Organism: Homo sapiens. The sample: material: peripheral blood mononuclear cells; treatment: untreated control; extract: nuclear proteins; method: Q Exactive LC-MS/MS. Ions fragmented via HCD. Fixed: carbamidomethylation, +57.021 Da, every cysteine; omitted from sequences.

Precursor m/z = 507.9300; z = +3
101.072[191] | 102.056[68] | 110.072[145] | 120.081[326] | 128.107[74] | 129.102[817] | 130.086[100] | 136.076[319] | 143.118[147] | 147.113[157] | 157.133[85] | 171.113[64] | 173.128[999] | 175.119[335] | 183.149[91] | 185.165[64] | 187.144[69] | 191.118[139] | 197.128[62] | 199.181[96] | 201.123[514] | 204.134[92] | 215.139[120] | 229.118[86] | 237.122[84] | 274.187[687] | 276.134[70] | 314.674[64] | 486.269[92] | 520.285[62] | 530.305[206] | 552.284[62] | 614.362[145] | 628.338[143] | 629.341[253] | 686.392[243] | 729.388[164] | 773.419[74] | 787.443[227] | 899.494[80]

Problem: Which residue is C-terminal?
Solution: R, arginine.

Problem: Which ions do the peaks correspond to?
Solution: a2 = 173.128; y2 = 274.187; b2 = 201.123; y1 = 175.119; imm(F) = 120.081; y6 = 729.388; int VA-CO = 143.118; y5 = 614.362; y4 = 486.269; int ID = 229.118; y8 = 899.494; int AFG = 276.134; int VA = 171.113; y10^2 = 552.284

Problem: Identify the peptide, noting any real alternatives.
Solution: TVAFGM[Oxidation]GIDKPDVR, probability 99%